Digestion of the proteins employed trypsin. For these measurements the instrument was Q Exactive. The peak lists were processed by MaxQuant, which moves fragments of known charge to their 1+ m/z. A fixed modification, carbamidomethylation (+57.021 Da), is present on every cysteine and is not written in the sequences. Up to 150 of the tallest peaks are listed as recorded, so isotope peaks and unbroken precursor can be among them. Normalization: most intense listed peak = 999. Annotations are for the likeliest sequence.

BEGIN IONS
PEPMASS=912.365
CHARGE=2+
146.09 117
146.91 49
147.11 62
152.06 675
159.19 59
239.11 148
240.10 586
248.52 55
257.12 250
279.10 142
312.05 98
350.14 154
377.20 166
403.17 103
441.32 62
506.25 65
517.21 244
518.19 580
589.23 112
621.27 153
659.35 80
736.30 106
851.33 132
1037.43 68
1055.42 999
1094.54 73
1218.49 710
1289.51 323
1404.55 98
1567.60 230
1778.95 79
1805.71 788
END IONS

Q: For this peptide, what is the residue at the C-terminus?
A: The residue is lysine (K).

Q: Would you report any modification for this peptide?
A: None to report.

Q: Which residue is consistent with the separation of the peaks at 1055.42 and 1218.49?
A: Here the gap is 163.07, a match for tyrosine (Y) with its residue mass of 163.06.

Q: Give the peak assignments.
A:
  147.11 y1
  239.11 b2-H2O
  240.10 b2-NH3
  257.12 b2
  279.10 internal YD
  350.14 internal YDA
  377.20 y3
  506.25 y4
  517.21 b4-H2O
  518.19 b4-NH3
  589.23 b5-NH3
  621.27 y5
  736.30 y6
  851.33 y7
  1055.42 y9
  1218.49 y10
  1289.51 y11
  1404.55 y12
  1567.60 y13

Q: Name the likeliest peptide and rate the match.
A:
#1 QQYDAYGFDDDETEK - 99%

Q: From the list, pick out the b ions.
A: b2.

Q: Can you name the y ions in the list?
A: y1, y3, y4, y5, y6, y7, y9, y10, y11, y12 and y13.

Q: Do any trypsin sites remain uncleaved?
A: No.

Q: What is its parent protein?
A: Mediator of RNA polymerase II transcription subunit 19 (mdt-19, Q9N4F2), residues 147 to 161.